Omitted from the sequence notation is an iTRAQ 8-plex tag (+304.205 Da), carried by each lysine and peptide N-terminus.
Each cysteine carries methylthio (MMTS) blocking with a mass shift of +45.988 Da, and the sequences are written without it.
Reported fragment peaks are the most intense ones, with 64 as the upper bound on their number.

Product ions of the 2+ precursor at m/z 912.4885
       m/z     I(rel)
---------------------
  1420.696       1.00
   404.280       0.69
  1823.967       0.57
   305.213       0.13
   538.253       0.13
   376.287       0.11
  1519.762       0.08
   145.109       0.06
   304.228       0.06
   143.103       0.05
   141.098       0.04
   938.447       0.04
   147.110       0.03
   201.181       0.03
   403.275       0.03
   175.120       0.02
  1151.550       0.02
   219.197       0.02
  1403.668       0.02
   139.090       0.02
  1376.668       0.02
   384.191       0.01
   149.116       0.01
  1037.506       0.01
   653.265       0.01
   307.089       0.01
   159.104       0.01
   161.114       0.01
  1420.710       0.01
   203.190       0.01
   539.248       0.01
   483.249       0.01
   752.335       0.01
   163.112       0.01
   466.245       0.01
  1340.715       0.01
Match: VPTANVSVVDLTCR [0.99]
Modifications: only the fixed ones
Precursor error: +2.0 ppm
From protein: Glyceraldehyde-3-phosphate dehydrogenase (GAPDH, P04406)
Taxon: Homo sapiens
Fragment ions: y1 (175.120) | y4 (538.253) | y5 (653.265) | y6 (752.335) | y8 (938.447) | y9 (1037.506) | y10 (1151.550) | y13 (1420.696) | b1 (404.280) | y2-NH3 (307.089) | y13-NH3 (1403.668) | a1 (376.287) | prec (1823.967) | whole tag (305.213)

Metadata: In terms of species, the sample is from Homo sapiens. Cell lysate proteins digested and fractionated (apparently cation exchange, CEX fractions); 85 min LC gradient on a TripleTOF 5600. Sample conditions: strain: Calu-3; material: cells. The protein sample was treated with trypsin for digestion. What were the spectra measured on? TripleTOF 5600.